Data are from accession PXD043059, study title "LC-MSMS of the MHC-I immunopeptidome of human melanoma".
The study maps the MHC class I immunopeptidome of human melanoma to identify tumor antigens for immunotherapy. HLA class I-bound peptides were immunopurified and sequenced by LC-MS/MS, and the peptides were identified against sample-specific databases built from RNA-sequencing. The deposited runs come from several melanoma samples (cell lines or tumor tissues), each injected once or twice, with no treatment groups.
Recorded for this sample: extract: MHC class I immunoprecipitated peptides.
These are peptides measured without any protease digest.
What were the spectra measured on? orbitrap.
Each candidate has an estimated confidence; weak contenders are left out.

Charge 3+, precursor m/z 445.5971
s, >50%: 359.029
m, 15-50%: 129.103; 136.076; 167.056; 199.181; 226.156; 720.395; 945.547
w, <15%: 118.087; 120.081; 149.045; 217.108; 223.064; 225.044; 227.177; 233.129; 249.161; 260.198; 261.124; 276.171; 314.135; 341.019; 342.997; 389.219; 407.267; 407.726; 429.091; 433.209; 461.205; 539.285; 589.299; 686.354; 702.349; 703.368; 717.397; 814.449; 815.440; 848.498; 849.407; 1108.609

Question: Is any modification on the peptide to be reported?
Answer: No modification to report.

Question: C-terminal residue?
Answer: Residue: leucine or isoleucine (L/I).

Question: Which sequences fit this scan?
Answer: ILYPKPTDFKL - confident, 99%

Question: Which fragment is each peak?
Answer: 720.40 [y6]; 199.18 [a2]; 945.55 [y8]; 136.08 [Y immonium]; 589.30 [internal PTDFK]; 1108.61 [y9]; 227.18 [b2]; 848.50 [y7]; 407.27 [y3]; 461.21 [internal PTDF]; 314.14 [internal PTD]; 686.35 [internal PKPTDF]; 260.20 [y2]; 120.08 [F immonium]; 539.29 [internal PKPTD]; 703.37 [y6-NH3]; 389.22 [internal YPK]

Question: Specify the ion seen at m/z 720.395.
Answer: The m/z 720.395 peak is y6, meaning the last 6 residues (PTDFKL), charge 1+.